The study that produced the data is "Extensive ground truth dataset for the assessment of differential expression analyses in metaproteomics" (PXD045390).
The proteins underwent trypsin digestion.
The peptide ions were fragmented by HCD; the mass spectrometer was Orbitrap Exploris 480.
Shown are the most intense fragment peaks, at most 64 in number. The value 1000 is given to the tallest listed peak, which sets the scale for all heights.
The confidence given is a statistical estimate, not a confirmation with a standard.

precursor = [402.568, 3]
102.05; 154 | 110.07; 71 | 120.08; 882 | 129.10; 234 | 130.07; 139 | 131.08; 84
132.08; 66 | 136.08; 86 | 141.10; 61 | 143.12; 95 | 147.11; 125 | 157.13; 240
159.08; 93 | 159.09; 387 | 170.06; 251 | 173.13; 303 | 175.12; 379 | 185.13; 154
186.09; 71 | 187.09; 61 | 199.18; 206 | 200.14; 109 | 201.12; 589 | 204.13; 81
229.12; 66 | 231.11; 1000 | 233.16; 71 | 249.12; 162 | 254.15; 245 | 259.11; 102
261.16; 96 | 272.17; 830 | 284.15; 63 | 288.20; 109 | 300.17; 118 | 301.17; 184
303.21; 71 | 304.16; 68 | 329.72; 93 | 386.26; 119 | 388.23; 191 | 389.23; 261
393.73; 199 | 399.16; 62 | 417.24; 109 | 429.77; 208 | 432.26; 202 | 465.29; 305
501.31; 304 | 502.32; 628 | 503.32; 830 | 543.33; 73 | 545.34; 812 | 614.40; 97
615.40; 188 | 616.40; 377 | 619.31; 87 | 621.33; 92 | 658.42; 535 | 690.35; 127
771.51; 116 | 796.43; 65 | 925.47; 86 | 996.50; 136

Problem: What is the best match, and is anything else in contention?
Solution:
1. EFASLIIERK (prob. 99%)

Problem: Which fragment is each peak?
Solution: a1+ at 102.05, F immonium at 120.08, y1-H2O+ at 129.10, y1+ at 147.11, a2+ at 249.12, b2-H2O+ at 259.11, y2+ at 303.21, y5++ at 329.72, y6++ at 386.26, y7++ at 429.77, y3+ at 432.26, y8++ at 465.29, y4+ at 545.34, y5+ at 658.42, y6+ at 771.51

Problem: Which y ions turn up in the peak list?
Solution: y1, y2, y3, y4, y5, y6, y7 and y8.

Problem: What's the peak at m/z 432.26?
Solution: m/z: 432.26 | Ion: y3+ | Description: the last 3 residues (ERK), charge 1+

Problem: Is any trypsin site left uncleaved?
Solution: Count: 1. Location: after R9.